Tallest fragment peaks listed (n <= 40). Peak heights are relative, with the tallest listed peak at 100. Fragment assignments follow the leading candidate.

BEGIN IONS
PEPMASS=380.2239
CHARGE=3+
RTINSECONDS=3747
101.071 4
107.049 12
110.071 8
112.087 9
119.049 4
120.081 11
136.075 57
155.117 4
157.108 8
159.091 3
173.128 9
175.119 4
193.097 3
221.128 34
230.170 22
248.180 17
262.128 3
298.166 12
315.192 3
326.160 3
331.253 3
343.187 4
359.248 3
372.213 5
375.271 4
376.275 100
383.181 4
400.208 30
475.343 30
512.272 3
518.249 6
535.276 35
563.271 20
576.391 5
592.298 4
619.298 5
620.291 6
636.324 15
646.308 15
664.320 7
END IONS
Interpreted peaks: 112.087 is Imm-R-17 | 136.075 is Imm-Y | 159.091 is Imm-W | 230.170 is intact tag | 315.192 is a_2 | 326.160 is b_2-17 | 343.187 is b_2 | 359.248 is y_1-17 | 372.213 is a_3 | 376.275 is y_1 | 383.181 is b_3-17 | 400.208 is b_3 | 475.343 is y_2 | 535.276 is a_4 | 563.271 is b_4 | 576.391 is y_3 | 636.324 is a_5 | 646.308 is b_5-18 | 664.320 is b_5
Best match: RWGYTVK[+229.1629]
Assignment confidence: very strong, 99%
Modified residues: a TMT 6/10/11-plex tag on K7
Mass error: +0.1 ppm
Backbone bonds with an ion: 5 of 6
From protein: Ornithine aminotransferase, mitochondrial (Oat, P29758)

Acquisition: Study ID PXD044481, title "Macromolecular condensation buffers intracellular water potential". The sample comes from Mus musculus. Conditions of this sample: material: primary lung fibroblasts; tmt channels: control, hypoosmotic, hyperosmotic, low temperature, high temperature (duplicates) mixed in one run. Cleavage enzyme: trypsin. Instrument and fragmentation method: Q Exactive, HCD.